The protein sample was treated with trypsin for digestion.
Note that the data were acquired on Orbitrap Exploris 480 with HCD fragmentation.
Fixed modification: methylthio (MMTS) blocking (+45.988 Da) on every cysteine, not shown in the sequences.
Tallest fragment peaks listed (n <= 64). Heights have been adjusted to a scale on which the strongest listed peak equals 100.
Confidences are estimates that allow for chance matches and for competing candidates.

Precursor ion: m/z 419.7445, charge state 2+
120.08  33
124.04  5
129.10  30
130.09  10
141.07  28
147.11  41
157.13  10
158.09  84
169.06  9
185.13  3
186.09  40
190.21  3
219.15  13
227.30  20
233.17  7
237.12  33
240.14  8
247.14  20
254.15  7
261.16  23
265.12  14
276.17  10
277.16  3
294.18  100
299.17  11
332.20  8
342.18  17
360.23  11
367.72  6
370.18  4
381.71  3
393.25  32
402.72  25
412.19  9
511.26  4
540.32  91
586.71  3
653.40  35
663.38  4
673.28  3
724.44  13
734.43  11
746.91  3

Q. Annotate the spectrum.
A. 147.11 -> y1 +K | 294.18 -> y2 +F | 393.25 -> y3 +V | 540.32 -> y4 +F | 653.40 -> y5 +I | 724.44 -> y6 +A | 186.09 -> b2 +NA | 299.17 -> b3 +I | 129.10 -> y1-H2O | 130.09 -> y1-NH3 | 276.17 -> y2-H2O | 277.16 -> y2-NH3 | 169.06 -> b2-NH3 | 158.09 -> a2 | 157.13 -> internal AI-CO | 185.13 -> internal AI | 219.15 -> internal FV-CO | 233.17 -> internal IF-CO | 247.14 -> internal FV | 261.16 -> internal IF | 332.20 -> internal AIF | 360.23 -> internal IFV | 120.08 -> imm F

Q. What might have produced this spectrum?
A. NAIFVFK, 99%

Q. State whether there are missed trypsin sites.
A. No.

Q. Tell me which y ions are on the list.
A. y1, y2, y3, y4, y5 and y6.